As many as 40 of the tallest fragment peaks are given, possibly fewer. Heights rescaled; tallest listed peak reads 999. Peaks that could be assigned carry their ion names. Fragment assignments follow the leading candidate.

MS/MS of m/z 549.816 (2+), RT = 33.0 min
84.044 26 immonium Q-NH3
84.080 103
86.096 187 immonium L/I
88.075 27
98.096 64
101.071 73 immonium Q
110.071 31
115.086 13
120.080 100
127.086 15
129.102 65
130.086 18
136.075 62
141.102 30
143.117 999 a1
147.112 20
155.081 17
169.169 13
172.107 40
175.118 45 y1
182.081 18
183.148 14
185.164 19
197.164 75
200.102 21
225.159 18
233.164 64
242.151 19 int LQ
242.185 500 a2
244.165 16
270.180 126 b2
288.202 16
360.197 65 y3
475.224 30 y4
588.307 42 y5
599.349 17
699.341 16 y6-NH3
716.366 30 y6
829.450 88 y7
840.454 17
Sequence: [+57.0215]-IVLQIDNAR
Estimated probability: 0.65
Next best: [+57.0215]-LVLQIDNAR [0.05]
I/L variants: identical fragment masses.
Precursor neutral mass: 1097.617 Da

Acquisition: The peptides result from digestion with trypsin. The peptide ions were fragmented by HCD.